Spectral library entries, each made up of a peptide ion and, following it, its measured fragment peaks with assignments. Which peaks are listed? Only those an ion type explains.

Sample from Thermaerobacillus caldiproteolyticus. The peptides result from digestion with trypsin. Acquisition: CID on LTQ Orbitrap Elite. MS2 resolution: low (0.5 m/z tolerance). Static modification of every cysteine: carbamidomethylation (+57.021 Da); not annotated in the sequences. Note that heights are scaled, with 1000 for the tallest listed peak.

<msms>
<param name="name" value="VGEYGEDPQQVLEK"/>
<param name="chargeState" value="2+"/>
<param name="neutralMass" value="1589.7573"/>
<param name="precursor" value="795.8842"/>
<x>276.1 286.0 389.2 449.2 488.3 599.4 616.4 617.3 635.3 636.3 653.6 717.9 732.3 733.4 746.7 750.3 786.7 841.5 842.5 939.6 956.6 957.6 975.4 1068.5 1085.6 1086.6 1103.6 1104.5 1142.6 1143.6 1202.6 1203.6 1305.7 1306.7 1315.7 1316.6 1444.8 1446.0</x>
<RelativeIntensity>58 76 197 97 158 52 85 111 124 58 406 87 142 79 94 424 232 1000 507 85 667 374 79 58 235 140 105 49 645 362 246 174 141 92 96 88 68 57</RelativeIntensity>
<label>"y2" "b3" "y3" "b4" "b5-18 or y4" "y5-17" "y5" "b6-18" "b6" "b6 13C" "y11(2+)" "y12(2+)" "b7-18" "b7-18 13C" "y13(2+)" "b7" "p-18(2+)" "y7" "y7 13C" "y8-17" "y8" "y8 13C" "b9" "y9-17" "y9" "y9 13C" "b10" "b10 13C" "y10" "y10 13C" "b11" "b11 13C" "y11" "y11 13C" "b12" "b12 13C" "b13" "b13 13C"</label>
</msms>
Assignment confidence: 99%

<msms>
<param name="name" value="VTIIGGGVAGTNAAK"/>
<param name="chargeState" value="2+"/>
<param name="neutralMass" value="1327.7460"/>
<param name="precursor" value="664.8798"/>
<x>296.2 399.3 427.3 456.3 466.3 484.3 504.3 541.4 561.3 562.3 565.0 580.4 614.4 632.4 633.4 655.8 679.5 697.5 731.4 750.5 768.5 769.6 788.5 845.5 846.5 902.5 903.5 1015.6 1016.6 1093.6 1182.6</x>
<RelativeIntensity>222 139 119 185 97 744 61 59 497 111 238 68 62 506 116 411 139 173 101 111 212 67 148 385 123 1000 299 279 90 123 61</RelativeIntensity>
<label>"b3-18" "a4" "b4" "a5" "b5-18" "b5" "y5" "b6" "y6" "y6 13C" "y13(2+)" "b7-18" "y7-18" "y7" "y7 13C" "p-18(2+)" "b8-18" "b8" "y8" "b9-18" "b9" "b9 13C" "y9" "y10" "y10 13C" "y11" "y11 13C" "y12" "y12 13C" "b13-18" "b14"</label>
</msms>
Assignment confidence: 99%

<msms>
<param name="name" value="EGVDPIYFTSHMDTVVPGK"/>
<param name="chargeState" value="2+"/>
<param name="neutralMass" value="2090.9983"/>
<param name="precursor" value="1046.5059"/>
<x>301.2 400.2 480.1 593.4 600.3 756.2 774.6 846.6 904.1 983.8 984.8 1022.5 1070.4 1171.5 1172.7 1318.7 1319.8 1474.7 1481.6 1482.7 1492.8 1674.8 1692.0 1692.8 1693.9 1773.8 1791.8 1792.9</x>
<RelativeIntensity>140 136 67 40 99 68 60 1000 110 84 51 62 52 177 74 247 81 59 153 114 133 138 88 139 109 410 857 497</RelativeIntensity>
<label>"y3" "y4" "b5-18" "b6-18" "y6" "b7-18" "b7" "y8 or y15(2+)" "y16(2+)" "y9" "y9 13C" "b9" "y10" "y11" "y11 13C" "y12" "y12 13C" "b13-18" "y13" "y13 13C" "b13" "b15-18 or y15-17" "y15" "b15" "b15 13C" "b16-18" "b16" "b16 13C"</label>
</msms>
Assignment confidence: 99%

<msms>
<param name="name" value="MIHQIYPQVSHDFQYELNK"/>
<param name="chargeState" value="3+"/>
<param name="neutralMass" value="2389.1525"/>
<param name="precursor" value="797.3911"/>
<x>382.2 510.3 597.4 623.4 666.3 690.3 716.5 769.4 802.8 884.5 941.2 1005.0 1008.9 1056.5 1057.4 1073.9</x>
<RelativeIntensity>105 101 91 147 93 64 1000 70 75 240 446 77 85 88 65 208</RelativeIntensity>
<label>"b3" "b4" "y9(2+)" "b5" "y5" "y11(2+)" "b12-18(2+) or y17(3+)" "b6-17" "y13(2+)" "y14(2+)" "y15(2+)" "y16(2+)" "b16(2+)" "y8" "y8 13C" "y17(2+)"</label>
</msms>
Assignment confidence: 99%

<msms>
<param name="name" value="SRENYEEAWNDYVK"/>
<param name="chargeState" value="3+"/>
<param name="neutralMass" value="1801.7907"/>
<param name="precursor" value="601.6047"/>
<x>390.3 412.9 448.4 490.3 524.3 583.3 638.4 639.3 650.3 779.4 824.4 825.4 828.9 895.5 896.4 908.5 979.4 1024.5</x>
<RelativeIntensity>128 280 296 554 192 1000 706 190 157 367 949 379 489 373 142 213 248 232</RelativeIntensity>
<label>"b6(2+)" "y6(2+)" "y7(2+)" "b8(2+)" "y4" "b9(2+)" "y5" "y5 13C" "b5" "b6" "y6" "y6 13C" "b13(2+)" "y7" "y7 13C" "b7" "b8" "y8"</label>
</msms>
Assignment confidence: 99%